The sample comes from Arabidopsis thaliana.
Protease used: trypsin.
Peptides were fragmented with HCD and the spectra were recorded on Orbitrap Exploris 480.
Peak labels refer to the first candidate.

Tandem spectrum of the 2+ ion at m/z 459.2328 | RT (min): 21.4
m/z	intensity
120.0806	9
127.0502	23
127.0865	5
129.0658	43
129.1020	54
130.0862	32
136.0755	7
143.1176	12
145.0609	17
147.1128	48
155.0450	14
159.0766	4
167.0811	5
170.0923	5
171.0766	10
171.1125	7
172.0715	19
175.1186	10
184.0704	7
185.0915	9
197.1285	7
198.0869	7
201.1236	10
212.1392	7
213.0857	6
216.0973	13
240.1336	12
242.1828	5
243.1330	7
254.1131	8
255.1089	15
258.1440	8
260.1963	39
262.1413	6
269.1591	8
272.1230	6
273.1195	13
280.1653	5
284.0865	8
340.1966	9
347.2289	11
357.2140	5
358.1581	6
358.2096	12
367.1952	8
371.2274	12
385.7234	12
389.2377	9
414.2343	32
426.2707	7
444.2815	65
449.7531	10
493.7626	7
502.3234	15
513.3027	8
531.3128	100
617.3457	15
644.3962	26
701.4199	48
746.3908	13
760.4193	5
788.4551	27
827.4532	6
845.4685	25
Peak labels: y1-H2O = 129.1020 | y1-NH3 = 130.0862 | y1 = 147.1128 | b2-NH3 = 155.0450 | b2 = 172.0715 | y2 = 260.1963 | a3 = 273.1195 | b3-NH3 = 284.0865 | internal EDL = 358.1581 | y3-H2O = 371.2274 | y3 = 389.2377 | y4 = 502.3234 | y5 = 617.3457 | y6 = 746.3908
Call: GNEDLELK
Match confidence: near certain
Close rivals: -
Mods: none; Chemical formula: C38H64N10O16; Monoisotopic mass: 916.4502 Da; Mass error: +0.9 ppm; Intensity explained: 29%; Bond coverage: 6 of 7; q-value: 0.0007; Precursor neutral mass: 916.451 Da